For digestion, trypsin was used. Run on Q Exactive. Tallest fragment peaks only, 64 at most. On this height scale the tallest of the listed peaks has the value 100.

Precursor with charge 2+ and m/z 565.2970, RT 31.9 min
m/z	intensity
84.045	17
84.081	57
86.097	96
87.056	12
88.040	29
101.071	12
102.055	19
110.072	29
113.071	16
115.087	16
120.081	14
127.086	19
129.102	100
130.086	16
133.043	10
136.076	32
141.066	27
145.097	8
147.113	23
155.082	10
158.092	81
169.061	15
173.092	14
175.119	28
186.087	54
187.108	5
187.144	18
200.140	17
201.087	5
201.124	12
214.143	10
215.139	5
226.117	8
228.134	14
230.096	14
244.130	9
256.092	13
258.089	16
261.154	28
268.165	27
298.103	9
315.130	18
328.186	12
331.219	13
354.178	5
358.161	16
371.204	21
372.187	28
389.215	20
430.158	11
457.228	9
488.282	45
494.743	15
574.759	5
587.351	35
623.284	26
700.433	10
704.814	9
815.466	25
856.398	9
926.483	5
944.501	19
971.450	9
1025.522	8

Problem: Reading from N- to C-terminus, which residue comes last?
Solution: Lysine, K.

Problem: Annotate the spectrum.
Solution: 147.113 y1 +K, 261.154 y2 +N, 389.215 y3 +Q, 488.282 y4 +V, 587.351 y5 +V, 700.433 y6 +I, 815.466 y7 +D, 944.501 y8 +E, 186.087 b2 +NA, 315.130 b3 +E, 430.158 b4 +D, 129.102 y1-18, 130.086 y1-17, 244.130 y2-17, 371.204 y3-18, 372.187 y3-17, 169.061 b2-17, 298.103 b3-17, 87.056 a1, 158.092 a2, 173.092 int. AE-28, 200.140 int. VQ-28, 201.087 int. AE, 228.134 int. VQ, 328.186 int. DIV, 358.161 int. EDI, 457.228 int. EDIV, 84.045 imm E-18, 84.081 imm K-17, 86.097 imm L/I, 88.040 imm D, 101.071 imm Q, 102.055 imm E

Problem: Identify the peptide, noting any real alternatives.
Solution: NAEDIVVQNK (prob. 0.99)